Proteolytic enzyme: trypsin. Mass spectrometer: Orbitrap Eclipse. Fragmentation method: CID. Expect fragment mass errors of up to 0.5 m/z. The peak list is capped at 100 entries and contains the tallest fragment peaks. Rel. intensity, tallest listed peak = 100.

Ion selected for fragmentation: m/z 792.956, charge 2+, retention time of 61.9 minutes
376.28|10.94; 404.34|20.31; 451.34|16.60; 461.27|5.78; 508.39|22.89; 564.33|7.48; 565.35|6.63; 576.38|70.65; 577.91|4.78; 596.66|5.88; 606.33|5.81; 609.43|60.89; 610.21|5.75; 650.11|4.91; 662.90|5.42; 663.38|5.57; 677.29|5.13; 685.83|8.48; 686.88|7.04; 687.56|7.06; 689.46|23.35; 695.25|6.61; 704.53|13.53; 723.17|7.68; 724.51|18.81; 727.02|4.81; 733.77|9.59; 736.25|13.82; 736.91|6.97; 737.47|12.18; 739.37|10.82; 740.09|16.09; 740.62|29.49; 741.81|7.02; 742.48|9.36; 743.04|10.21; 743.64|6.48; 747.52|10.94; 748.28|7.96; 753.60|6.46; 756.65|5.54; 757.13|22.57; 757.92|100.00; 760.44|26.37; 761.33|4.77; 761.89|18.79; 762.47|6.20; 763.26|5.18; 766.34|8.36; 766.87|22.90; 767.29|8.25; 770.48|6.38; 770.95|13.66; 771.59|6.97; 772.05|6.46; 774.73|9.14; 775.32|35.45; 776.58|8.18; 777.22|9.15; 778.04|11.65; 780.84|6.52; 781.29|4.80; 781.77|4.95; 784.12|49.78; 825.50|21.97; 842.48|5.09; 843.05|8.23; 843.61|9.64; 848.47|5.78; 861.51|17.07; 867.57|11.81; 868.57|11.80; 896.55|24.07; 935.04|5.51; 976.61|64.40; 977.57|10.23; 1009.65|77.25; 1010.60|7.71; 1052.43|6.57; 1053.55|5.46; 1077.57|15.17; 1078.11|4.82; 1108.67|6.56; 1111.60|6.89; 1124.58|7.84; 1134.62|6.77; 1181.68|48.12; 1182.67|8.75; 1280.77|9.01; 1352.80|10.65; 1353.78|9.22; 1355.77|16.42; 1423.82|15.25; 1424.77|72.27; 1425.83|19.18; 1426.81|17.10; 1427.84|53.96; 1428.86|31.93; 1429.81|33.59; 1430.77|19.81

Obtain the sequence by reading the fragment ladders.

A precursor at m/z 792.956 with charge 2+ means a neutral mass of 1583.897 Da.

y series, C-terminal residue first, counted from water plus a proton (19.018):
y1 451.34: +432.32 = K(+304.21)
y2 508.39: +57.05 = G
y3 609.43: +101.04 = T
y4 724.51: +115.08 = D
y5 825.50: +100.99 = T
y6 896.55: +71.05 = A
y7 1009.65: +113.10 = L/I
y8 1124.58: +114.93 = D
y9 1181.68: +57.10 = G
End of the y ladder to MH+: 403.22 = V with the terminal +304.21

b ladder as read from the N-terminus, with a proton (1.007) as the base:
b1 404.34: +403.33 = V with the terminal +304.21
b2 461.27: +56.93 = G
b3 576.38: +115.11 = D
b4 689.46: +113.08 = L/I
b5 760.44: +70.98 = A
b6 861.51: +101.07 = T
b7 976.61: +115.10 = D
b8 1077.57: +100.96 = T
b9 1134.62: +57.05 = G
Remainder from the last b ion to MH+ minus water: 432.27 = K(+304.21)

[TMTpro]-VGDLATDTGK[TMTpro] is the matched peptide, and its calculated mass is 1583.902 Da. Caveat: nothing in these steps tells L from I.

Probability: 99%
Peak labels:
- 376.28: a1
- 404.34: b1
- 451.34: y1
- 461.27: b2
- 508.39: y2
- 576.38: b3
- 609.43: y3
- 689.46: b4
- 724.51: y4
- 742.48: b5-H2O
- 760.44: b5
- 761.33: b5 isotope
- 784.12: precursor-H2O 2+
- 825.50: y5
- 843.61: b6-H2O
- 861.51: b6
- 896.55: y6
- 976.61: b7
- 977.57: b7 isotope
- 1009.65: y7
- 1010.60: y7 isotope
- 1077.57: b8
- 1124.58: y8
- 1134.62: b9
- 1181.68: y9
- 1182.67: y9 isotope